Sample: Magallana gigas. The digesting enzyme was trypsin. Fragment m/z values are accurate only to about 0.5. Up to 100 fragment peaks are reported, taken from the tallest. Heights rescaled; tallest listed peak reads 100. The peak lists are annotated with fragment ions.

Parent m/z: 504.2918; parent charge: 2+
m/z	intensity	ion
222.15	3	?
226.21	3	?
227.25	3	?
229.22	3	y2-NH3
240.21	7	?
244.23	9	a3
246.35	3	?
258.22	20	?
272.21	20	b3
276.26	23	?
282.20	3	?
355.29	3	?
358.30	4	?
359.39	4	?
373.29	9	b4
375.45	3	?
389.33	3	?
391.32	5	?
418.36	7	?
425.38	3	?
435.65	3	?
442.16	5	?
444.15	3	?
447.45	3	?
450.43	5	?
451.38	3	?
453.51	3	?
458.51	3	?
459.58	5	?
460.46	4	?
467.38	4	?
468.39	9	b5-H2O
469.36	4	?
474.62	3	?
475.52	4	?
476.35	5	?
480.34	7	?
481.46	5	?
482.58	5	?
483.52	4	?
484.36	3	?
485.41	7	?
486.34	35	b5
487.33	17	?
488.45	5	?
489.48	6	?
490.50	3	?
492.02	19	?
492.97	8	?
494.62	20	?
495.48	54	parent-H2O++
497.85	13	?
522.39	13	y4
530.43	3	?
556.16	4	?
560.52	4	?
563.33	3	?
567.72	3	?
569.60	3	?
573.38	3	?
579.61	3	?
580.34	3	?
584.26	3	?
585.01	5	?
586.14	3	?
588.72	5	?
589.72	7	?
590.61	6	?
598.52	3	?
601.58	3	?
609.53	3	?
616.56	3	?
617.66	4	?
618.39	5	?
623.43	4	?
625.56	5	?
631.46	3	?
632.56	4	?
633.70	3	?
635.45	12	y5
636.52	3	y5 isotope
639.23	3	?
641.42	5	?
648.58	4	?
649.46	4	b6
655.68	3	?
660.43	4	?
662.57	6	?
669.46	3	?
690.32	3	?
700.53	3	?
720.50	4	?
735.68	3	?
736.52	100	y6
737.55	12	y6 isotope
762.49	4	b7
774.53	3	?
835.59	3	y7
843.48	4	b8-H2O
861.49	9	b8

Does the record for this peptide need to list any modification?
No reportable modification.

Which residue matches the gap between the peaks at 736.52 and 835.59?
It works out to 99.07, which fits valine (V) (residue mass 99.07).

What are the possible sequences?
DGVTLYLVK [confident, 99%]